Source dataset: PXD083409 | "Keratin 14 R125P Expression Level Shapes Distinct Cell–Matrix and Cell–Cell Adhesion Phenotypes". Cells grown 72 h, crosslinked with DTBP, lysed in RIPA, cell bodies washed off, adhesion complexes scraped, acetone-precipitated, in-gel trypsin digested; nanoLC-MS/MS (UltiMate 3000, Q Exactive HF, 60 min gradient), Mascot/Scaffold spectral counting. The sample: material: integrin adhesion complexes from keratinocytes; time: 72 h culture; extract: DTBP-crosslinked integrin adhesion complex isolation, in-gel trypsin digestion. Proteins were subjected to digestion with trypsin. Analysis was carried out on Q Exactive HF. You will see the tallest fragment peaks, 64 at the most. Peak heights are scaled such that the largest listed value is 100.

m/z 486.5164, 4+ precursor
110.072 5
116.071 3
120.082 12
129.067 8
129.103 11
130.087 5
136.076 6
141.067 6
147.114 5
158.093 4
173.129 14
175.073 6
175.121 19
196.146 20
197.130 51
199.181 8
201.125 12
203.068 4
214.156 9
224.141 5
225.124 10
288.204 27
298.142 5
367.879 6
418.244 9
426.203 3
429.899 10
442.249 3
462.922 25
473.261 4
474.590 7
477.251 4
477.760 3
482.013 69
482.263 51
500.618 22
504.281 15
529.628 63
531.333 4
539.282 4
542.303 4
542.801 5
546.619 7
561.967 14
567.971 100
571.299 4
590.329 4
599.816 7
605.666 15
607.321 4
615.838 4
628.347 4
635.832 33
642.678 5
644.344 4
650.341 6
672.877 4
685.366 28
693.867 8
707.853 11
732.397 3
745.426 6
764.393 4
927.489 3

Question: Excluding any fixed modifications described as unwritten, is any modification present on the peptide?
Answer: No, there is none to report.

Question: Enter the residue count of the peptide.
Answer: Its length is 17 residues.

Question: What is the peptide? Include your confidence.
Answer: QLDSIVGERGRLDSELR, probability 0.99

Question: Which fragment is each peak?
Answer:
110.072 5 unknown
116.071 3 unknown
120.082 12 unknown
129.067 8 unknown
129.103 11 unknown
130.087 5 unknown
136.076 6 unknown
141.067 6 unknown
147.114 5 unknown
158.093 4 y1-NH3
173.129 14 SI-CO internal
175.073 6 DS-CO internal
175.121 19 y1
196.146 20 unknown
197.130 51 unknown
199.181 8 unknown
201.125 12 SI internal
203.068 4 DS internal
214.156 9 a2
224.141 5 b2-H2O
225.124 10 b2-NH3
288.204 27 y2
298.142 5 unknown
367.879 6 y9³⁺
418.244 9 unknown
426.203 3 b4-H2O
429.899 10 y11³⁺
442.249 3 b12³⁺
462.922 25 y12³⁺
473.261 4 y8²⁺
474.590 7 unknown
477.251 4 unknown
477.760 3 unknown
482.013 69 p-H2O⁴⁺
482.263 51 p-NH3⁴⁺
500.618 22 y13³⁺
504.281 15 y4
529.628 63 y14³⁺
531.333 4 unknown
539.282 4 b5-H2O
542.303 4 y9-H2O²⁺
542.801 5 y9-NH3²⁺
546.619 7 unknown
561.967 14 unknown
567.971 100 y15³⁺
571.299 4 unknown
590.329 4 unknown
599.816 7 unknown
605.666 15 y16³⁺
607.321 4 y10-NH3²⁺
615.838 4 y10²⁺
628.347 4 unknown
635.832 33 y11-NH3²⁺
642.678 5 unknown
644.344 4 y11²⁺
650.341 6 unknown
672.877 4 unknown
685.366 28 y12-NH3²⁺
693.867 8 unknown
707.853 11 unknown
732.397 3 y6
745.426 6 unknown
764.393 4 unknown
927.489 3 unknown

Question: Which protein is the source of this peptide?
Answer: Keratin, type II cytoskeletal 5 (KRT5, P13647), residues 229 to 245 (not unique: other genes encoding it, 2).

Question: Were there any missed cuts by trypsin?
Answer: 2 skipped, after R9 and R11.